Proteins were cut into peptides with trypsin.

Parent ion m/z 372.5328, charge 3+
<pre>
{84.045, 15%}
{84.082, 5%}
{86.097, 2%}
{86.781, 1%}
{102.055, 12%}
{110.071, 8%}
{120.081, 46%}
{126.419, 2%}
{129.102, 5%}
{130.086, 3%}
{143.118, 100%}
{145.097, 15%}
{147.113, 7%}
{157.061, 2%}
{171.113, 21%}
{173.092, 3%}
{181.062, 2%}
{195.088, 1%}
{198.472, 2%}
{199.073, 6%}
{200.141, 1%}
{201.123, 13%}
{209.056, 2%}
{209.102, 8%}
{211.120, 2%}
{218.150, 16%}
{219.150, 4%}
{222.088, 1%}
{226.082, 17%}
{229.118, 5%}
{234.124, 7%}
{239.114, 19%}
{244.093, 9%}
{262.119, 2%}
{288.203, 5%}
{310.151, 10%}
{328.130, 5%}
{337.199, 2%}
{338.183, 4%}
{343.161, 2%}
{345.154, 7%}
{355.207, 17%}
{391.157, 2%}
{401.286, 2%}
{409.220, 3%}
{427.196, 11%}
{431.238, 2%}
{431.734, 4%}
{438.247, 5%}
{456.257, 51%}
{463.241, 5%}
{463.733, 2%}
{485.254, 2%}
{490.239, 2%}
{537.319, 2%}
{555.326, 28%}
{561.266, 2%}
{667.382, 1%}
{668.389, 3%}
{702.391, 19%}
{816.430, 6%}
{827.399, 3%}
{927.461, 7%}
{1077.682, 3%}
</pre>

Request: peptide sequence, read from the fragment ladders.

The precursor ion at m/z 372.5328 carries charge 3+, so its neutral mass is 1114.577 Da.

From the C-terminus, the y series, with water plus one proton (19.018) as its origin:
y1 147.113: +128.095 = K
y2 218.150: +71.037 = A
y3 355.207: +137.057 = H
y4 456.257: +101.050 = T
y5 555.326: +99.069 = V
y6 702.391: +147.065 = F
y7 816.430: +114.039 = N
Remainder from the last y ion to MH+: 299.15 = perhaps L/I + W (order unknown)

From a start of one proton (1.007), the b ions read from the N-terminal end:
b2 171.113: +170.106 = perhaps A + V, or G + L/I (order unknown)
b(n) 561.266: +390.153 = residues not identified by this step

b 171.113 plus y 816.430 differs from the neutral mass plus two protons by 129.05 = E

Sequence with mass gaps: [gap 170.106]ENFVTHAK.

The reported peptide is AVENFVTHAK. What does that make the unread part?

AV accounts for the 170.106 gap (calc. 170.106).
The peptide's calculated mass is 1114.577 Da.

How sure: 99%
Fragment annotation: 147.113 -> y1 | 218.150 -> y2 | 355.207 -> y3 | 456.257 -> y4 | 555.326 -> y5 | 702.391 -> y6 | 816.430 -> y7 | 171.113 -> b2 | 561.266 -> b5 | 129.102 -> y1-H2O | 130.086 -> y1-NH3 | 200.141 -> y2-H2O | 201.123 -> y2-NH3 | 337.199 -> y3-H2O | 338.183 -> y3-NH3 | 438.247 -> y4-H2O | 537.319 -> y5-H2O | 927.461 -> y8-H2O | 143.118 -> a2 | 209.102 -> int. HA | 211.120 -> int. TH-CO | 226.082 -> int. EN-H2O | 229.118 -> int. VE | 234.124 -> int. NF-CO | 239.114 -> int. TH | 244.093 -> int. EN | 262.119 -> int. NF | 310.151 -> int. THA | 343.161 -> int. VEN | 409.220 -> int. VTHA | 84.045 -> Imm-E-H2O | 84.082 -> Imm-K-NH3 | 102.055 -> Imm-E | 110.071 -> Imm-H | 120.081 -> Imm-F